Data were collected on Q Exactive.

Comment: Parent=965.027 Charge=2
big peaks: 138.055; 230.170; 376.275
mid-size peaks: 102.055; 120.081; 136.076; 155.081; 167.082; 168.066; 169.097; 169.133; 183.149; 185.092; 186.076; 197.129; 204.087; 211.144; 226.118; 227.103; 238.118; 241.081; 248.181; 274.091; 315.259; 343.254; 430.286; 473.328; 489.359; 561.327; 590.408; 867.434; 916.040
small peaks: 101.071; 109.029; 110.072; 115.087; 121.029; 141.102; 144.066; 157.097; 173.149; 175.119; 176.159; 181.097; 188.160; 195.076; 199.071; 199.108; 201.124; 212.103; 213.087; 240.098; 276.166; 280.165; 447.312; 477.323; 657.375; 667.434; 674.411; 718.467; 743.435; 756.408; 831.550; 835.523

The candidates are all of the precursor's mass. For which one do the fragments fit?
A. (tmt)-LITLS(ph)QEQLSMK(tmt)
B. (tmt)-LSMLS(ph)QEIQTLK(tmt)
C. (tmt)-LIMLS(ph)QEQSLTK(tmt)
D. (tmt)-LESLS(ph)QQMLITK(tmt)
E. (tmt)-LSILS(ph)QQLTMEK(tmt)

Candidate B. b and y ions with a match: 3 for A, 9 for B, 5 for C, 4 for D and 3 for E.

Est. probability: 0.99
Assigned peaks: 376.28 y1 | 489.36 y2 | 590.41 y3 | 718.47 y4 | 831.55 y5 | 343.25 b1 | 430.29 b2 | 561.33 b3 | 674.41 b4 | 743.44 b5-H3PO4 | 315.26 a1 | 916.04 prec-H3PO4 2+ | 101.07 immonium Q | 102.06 immonium E | 230.17 whole tag